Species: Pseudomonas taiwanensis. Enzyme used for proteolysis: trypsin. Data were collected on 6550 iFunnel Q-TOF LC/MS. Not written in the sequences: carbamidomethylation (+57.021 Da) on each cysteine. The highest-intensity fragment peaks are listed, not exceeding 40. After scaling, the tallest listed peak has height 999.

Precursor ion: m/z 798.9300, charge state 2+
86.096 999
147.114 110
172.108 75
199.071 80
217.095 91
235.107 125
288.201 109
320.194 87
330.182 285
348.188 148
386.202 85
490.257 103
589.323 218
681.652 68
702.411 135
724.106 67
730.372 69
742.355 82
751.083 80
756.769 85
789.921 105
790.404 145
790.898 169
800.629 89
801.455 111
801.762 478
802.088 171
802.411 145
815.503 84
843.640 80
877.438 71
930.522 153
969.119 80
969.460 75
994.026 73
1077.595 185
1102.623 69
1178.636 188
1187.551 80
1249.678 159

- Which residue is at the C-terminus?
  That is arginine (R).

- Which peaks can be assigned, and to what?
  imm(L/I) 86.096
b2-H2O 217.095
b2 235.107
y2 288.201
a3 320.194
b3-H2O 330.182
b3 348.188
y3-NH3 386.202
y4 490.257
y5 589.323
y6 702.411
precursor-H2O++ 789.921
y7 815.503
b8-H2O 877.438
y8 930.522
y9 1077.595
y10 1178.636
y11 1249.678

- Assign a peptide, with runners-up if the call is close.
  FSIATFDLIVSDLR
Estimated confidence: 99%

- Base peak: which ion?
  The peak at m/z 86.096 is the ion imm(L/I), which here means the immonium ion of leucine or isoleucine.

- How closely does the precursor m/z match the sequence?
  We calculate m/z 798.9352, so the error is -6.5 ppm.

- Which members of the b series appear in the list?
  b2 and b3.